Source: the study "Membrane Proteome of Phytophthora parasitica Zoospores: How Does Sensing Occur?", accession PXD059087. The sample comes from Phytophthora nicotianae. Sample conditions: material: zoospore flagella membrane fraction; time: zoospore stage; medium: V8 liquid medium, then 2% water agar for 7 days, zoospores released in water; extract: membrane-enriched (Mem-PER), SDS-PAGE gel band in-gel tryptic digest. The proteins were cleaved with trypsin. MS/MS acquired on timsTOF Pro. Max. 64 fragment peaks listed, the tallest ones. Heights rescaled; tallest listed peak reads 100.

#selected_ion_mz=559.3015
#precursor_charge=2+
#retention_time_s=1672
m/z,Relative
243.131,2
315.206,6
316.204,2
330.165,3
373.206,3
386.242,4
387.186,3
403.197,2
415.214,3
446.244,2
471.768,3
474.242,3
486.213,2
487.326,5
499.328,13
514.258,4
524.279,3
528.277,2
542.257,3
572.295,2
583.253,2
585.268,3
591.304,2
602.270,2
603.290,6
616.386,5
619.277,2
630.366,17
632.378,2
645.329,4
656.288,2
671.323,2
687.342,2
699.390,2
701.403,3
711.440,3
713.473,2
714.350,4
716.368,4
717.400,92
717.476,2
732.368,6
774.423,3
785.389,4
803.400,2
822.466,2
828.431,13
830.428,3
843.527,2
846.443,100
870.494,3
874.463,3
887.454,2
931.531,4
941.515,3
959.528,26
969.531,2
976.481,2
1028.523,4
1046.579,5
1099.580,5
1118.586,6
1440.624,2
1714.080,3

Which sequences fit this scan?
ASLESMLAAPK - 0.99

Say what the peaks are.
y(3): 315.206
internal-SLE: 330.165
y(4): 386.242
y(8)-NH3 2+: 415.214
y(5): 499.328
b(6): 619.277
y(6): 630.366
y(7)-H2O: 699.390
b(7)-H2O: 714.350
y(7): 717.400
b(7): 732.368
b(8)-H2O: 785.389
b(8): 803.400
y(8)-H2O: 828.431
y(8): 846.443
y(9)-H2O: 941.515
y(9): 959.528